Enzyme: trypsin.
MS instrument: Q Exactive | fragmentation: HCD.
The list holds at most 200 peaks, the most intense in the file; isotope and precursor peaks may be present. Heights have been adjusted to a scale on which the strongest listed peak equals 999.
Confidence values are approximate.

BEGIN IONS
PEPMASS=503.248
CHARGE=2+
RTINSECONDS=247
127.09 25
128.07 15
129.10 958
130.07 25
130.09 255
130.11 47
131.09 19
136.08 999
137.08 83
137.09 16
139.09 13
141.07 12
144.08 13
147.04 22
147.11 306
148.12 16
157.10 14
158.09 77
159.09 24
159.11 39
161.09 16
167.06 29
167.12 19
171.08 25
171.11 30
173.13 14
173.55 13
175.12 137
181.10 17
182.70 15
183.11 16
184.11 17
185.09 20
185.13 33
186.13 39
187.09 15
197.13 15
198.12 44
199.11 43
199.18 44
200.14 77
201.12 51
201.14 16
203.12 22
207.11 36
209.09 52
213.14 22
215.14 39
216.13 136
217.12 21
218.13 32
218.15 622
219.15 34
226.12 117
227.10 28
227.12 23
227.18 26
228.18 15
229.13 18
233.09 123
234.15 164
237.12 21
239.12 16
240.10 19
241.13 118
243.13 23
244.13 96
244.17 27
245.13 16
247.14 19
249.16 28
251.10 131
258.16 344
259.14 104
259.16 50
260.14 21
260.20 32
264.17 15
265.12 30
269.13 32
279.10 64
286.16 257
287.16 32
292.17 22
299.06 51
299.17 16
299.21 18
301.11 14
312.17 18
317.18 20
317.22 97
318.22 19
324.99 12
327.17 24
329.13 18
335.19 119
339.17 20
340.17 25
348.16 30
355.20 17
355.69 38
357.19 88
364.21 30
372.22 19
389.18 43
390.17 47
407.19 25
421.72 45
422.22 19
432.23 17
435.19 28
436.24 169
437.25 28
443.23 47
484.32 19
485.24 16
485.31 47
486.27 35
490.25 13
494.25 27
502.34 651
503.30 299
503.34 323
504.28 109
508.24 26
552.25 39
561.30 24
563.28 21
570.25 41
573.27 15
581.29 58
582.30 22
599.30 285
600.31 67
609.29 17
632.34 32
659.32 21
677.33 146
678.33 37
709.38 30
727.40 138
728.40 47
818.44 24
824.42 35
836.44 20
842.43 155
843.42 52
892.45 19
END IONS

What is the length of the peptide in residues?
Its length is 8 residues.

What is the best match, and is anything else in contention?
YDKYTTSK
Certainty: almost certain, 99%

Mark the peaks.
  147.11 y1
  234.15 y2
  335.19 y3
  436.24 y4
  599.30 y5
  727.40 y6
  364.21 y6^2
  842.43 y7
  421.72 y7^2
  279.10 b2
  407.19 b3
  570.25 b4
  129.10 y1-H2O
  130.09 y1-NH3
  216.13 y2-H2O
  217.12 y2-NH3
  317.18 y3-H2O
  581.29 y5-H2O
  355.20 y6-H2O^2
  355.69 y6-NH3^2
  824.42 y7-H2O
  389.18 b3-H2O
  390.17 b3-NH3
  552.25 b4-H2O
  251.10 a2
  494.25 precursor-H2O^2
  237.12 int YT-CO
  244.13 int DK
  264.17 int KY-CO
  265.12 int YT
  292.17 int KY
  508.24 int DKYT
  136.08 imm Y
  130.11 y1-H2O isotope
  131.09 y1-NH3 isotope
  137.08 imm Y isotope
  148.12 y1 isotope
  422.22 y7^2 isotope
  437.25 y4 isotope
  582.30 y5-H2O isotope
  600.31 y5 isotope
  728.40 y6 isotope
  843.42 y7 isotope

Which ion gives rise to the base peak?
The m/z 136.08 peak is imm Y, meaning the immonium ion of tyrosine.